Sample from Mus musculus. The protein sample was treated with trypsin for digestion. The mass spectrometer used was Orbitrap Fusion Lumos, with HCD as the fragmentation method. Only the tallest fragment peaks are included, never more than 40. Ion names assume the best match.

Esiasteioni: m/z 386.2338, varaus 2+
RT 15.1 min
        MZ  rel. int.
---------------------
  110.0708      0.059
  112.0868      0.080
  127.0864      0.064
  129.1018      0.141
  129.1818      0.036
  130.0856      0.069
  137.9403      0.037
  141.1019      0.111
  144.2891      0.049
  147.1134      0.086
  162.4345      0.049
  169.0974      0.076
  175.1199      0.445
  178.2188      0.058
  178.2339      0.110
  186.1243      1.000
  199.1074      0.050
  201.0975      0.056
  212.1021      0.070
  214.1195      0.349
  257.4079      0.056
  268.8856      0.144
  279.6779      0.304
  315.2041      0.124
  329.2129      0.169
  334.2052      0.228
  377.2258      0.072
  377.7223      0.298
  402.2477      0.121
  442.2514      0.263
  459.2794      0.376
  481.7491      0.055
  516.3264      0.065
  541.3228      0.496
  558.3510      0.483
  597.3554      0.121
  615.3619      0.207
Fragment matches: 112.0868 is immonium R-17 | 175.1199 is y1 | 186.1243 is a2 | 214.1195 is b2 | 279.6779 is y5(2+) | 329.2129 is y6(2+) | 377.2258 is precursor-18(2+) | 377.7223 is precursor-17(2+) | 442.2514 is y4-17 | 459.2794 is y4 | 541.3228 is y5-17 | 558.3510 is y5 | 597.3554 is b6
Best match: NVVGARR
Estimated confidence: moderate, 65%
Observed mass: 770.453 Da